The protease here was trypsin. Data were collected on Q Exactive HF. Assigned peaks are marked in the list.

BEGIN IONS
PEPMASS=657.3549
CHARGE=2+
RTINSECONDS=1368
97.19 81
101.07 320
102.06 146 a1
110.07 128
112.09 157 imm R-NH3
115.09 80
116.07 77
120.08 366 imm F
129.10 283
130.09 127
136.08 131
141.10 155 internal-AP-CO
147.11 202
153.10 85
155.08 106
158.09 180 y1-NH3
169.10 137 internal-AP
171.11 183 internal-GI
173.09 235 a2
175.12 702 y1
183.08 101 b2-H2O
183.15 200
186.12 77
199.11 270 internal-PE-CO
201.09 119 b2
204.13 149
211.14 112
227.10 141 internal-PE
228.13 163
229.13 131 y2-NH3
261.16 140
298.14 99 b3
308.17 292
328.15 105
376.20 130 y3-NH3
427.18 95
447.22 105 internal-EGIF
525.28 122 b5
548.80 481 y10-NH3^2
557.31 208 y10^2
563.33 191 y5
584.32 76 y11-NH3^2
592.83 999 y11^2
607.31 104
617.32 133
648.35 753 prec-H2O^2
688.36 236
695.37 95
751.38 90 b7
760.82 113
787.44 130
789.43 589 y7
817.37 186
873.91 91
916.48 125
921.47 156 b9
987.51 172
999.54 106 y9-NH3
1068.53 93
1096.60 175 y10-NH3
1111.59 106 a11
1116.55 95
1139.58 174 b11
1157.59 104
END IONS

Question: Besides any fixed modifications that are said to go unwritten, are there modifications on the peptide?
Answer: No, there is none to report.

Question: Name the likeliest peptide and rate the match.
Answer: EAPARPEGIFAR
Probability correct: 99%

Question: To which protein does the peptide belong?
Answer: Hexamerin-like protein 2 (E0WBM7, Locusta migratoria), residues 299 to 310 (not unique: other genes encoding it, 1).

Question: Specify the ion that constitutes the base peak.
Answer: The peak at m/z 592.83 comes from y11^2, that is, the last 11 residues (APARPEGIFAR), charge 2+.